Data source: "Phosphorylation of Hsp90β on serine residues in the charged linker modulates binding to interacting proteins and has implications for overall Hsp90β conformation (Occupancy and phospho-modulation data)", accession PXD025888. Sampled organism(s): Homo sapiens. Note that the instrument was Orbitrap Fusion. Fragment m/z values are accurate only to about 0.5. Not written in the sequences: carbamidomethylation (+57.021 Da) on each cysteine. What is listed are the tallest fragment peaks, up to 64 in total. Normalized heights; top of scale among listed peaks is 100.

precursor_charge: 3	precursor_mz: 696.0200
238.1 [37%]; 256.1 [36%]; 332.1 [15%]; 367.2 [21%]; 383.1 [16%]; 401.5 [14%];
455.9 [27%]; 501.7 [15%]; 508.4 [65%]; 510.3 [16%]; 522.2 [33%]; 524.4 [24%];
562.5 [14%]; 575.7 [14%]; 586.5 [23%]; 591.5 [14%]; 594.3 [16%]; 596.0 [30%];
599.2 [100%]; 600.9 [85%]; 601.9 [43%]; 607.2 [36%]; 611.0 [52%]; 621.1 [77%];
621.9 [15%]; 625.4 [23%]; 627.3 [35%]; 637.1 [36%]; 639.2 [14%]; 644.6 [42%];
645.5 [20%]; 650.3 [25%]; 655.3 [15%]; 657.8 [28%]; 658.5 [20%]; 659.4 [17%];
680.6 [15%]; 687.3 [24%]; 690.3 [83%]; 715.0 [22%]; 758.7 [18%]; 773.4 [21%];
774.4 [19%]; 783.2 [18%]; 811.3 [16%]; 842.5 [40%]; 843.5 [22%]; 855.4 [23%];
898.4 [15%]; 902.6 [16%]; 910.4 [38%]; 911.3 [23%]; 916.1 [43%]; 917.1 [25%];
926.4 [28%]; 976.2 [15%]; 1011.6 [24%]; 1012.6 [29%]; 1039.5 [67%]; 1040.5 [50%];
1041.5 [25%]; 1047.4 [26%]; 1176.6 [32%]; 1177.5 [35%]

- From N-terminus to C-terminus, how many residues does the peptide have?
  Residue count: 17.

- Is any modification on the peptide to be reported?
  Yes. What should be reported: a heavy SILAC label on R1, a heavy SILAC label on K13 and a heavy SILAC label on K17.

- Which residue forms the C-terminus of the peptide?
  K (lysine).

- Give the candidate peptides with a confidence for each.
  R(+10)LEGQCTALHHDK(+8)HETK(+8)
Probability correct: 99%
Could also be: none found

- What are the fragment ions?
  y2 256.1
y3-H2O 367.2
y7++ 455.9
y4 522.2
y8++ 524.4
b5 594.3
b15+++ 611.0
b16+++ 644.6
b11++ or y11-H2O++ 657.8
y5 or y11-NH3++ 658.5
parent-H2O+++ 690.3
b12++ 715.0
y6 773.4
b13++ 783.2
y13++ 811.3
b14-H2O++ 842.5
b7 855.4
y7 910.4
y7 isotope 911.3
b15++ 916.1
b8 926.4
b9 1039.5
b9 isotope 1040.5
y8 1047.4
b10 1176.6

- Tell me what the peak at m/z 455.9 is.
  m/z 455.9 is labelled y7++, which refers to the last 7 residues (HDKHETK), charge 2+.

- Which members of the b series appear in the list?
  b5, b7, b8, b9, b10, b12, b13, b15 and b16.

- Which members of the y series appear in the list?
  y2, y4, y6, y7, y8 and y13.

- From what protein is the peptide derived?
  EF-hand calcium-binding domain-containing protein 4B (CRACR2A, Q9BSW2), residues 286 to 302.